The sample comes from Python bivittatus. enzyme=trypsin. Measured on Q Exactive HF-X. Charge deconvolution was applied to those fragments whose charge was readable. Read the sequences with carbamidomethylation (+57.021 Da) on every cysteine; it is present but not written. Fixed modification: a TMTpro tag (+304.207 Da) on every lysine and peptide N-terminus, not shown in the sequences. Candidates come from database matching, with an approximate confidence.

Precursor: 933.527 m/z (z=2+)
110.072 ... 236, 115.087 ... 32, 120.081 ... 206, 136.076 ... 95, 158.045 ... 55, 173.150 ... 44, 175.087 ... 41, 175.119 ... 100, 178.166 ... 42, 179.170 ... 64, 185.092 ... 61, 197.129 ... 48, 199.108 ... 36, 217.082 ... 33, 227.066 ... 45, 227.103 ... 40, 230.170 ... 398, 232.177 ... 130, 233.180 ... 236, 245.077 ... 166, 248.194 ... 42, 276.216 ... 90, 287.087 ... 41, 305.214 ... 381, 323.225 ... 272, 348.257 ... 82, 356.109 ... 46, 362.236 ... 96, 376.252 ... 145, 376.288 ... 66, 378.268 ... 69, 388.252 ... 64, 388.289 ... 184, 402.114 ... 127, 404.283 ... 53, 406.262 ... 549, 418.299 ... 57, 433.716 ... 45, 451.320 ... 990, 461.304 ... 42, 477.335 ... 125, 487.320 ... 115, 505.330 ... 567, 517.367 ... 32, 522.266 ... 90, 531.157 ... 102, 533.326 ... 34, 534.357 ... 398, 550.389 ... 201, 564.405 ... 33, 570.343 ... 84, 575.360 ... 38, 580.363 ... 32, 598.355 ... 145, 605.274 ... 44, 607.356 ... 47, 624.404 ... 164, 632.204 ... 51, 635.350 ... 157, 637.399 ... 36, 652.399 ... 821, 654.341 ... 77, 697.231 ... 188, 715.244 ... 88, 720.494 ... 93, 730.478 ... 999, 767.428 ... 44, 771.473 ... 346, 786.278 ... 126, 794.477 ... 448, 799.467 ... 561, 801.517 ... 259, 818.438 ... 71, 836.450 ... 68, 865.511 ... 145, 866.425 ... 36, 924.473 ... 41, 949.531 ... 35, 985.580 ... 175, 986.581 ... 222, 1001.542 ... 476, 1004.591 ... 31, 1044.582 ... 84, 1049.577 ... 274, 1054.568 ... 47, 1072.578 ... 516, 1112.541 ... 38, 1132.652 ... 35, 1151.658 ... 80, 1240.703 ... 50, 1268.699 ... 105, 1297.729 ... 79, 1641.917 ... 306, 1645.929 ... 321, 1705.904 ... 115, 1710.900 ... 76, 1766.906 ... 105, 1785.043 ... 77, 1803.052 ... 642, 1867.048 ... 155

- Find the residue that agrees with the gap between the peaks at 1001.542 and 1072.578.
  Measured gap 71.036 versus residue mass 71.037: a match to alanine (A).

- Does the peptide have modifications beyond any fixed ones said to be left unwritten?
  Yes, as follows: oxidation on W5 and oxidation on M9.

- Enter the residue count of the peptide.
  Residues: 10.

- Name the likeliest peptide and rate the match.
  TVFFW[Oxidation]APVM[Oxidation]K
Posterior probability: 90%

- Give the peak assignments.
  immonium F at 120.081, whole tag at 305.214, a1 at 378.268, b1 at 406.262, y1 at 451.320, a2 at 477.335, b2-H2O at 487.320, b2 at 505.330, y2-CH4SO at 534.357, y2 at 598.355, a3 at 624.404, b3 at 652.399, y4-CH4SO at 730.478, a4 at 771.473, y4 at 794.477, b4 at 799.467, y5-CH4SO at 801.517, y5 at 865.511, b5 at 1001.542, a6 at 1044.582, b6-H2O at 1054.568, b6 at 1072.578, a8 at 1240.703, b8 at 1268.699, y8-CH4SO at 1297.729